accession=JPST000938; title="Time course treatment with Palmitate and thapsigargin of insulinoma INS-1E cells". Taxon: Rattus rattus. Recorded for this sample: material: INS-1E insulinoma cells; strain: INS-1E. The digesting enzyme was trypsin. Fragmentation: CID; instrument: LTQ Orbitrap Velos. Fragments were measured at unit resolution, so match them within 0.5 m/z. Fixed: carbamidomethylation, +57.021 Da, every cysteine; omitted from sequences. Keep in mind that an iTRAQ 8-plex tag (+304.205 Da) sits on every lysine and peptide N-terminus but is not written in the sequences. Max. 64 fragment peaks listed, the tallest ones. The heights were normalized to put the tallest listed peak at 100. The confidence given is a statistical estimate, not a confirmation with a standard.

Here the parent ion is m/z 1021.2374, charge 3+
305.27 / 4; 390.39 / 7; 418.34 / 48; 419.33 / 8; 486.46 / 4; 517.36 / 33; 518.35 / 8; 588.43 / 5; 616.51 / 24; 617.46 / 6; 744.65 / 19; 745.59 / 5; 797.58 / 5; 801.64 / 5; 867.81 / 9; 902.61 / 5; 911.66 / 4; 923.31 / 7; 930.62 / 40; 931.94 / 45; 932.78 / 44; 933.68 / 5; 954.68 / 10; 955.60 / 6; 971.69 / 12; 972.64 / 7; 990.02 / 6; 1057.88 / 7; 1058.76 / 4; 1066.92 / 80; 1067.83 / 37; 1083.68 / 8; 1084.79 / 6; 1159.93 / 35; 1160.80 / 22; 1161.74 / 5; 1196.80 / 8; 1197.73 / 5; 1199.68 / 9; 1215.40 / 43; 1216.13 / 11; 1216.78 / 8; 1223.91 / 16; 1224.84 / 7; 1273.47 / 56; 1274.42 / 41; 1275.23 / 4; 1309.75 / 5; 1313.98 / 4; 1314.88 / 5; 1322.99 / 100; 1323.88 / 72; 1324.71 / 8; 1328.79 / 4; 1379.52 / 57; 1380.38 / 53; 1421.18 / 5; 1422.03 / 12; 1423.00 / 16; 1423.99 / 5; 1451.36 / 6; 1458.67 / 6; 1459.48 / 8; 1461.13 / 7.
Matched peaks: 971.69 = y9, 486.46 = y9^2, 867.81 = y15^2, 931.94 = y16^2 +E, 1066.92 = y19^2 +PGD, 1159.93 = y21^2 +GE, 1223.91 = y22^2 +Q, 1273.47 = y23^2 +V, 1322.99 = y24^2 +V, 418.34 = b1 +I, 517.36 = b2 +V, 616.51 = b3 +V, 744.65 = b4 +Q, 801.64 = b5 +G, 930.62 = b6 +E, 1199.68 = b9 +PGD, 1328.79 = b10 +E, 954.68 = y9-17, 1083.68 = y10-17, 390.39 = a1, 588.43 = a3, 902.61 = a6, 419.33 = b1 M+1, 518.35 = b2 M+1, 617.46 = b3 M+1, 745.59 = b4 M+1, 955.60 = y9-17 M+1
Candidate: IVVQGEPGDEFFIILEGTAAVLQRR - very likely, 90%
Mods: only the fixed ones
Molecular formula: C132[13C]7H225N36[15N]O40
Calculated monoisotopic mass: 3060.6915 Da
Mass error: -0.4 ppm
Share of listed intensity explained: 52%
Bond coverage: 9 of 24
Neutral mass: 3060.690 Da
Order not shown by the fragments: P7-D9, F11-E16, G17-R25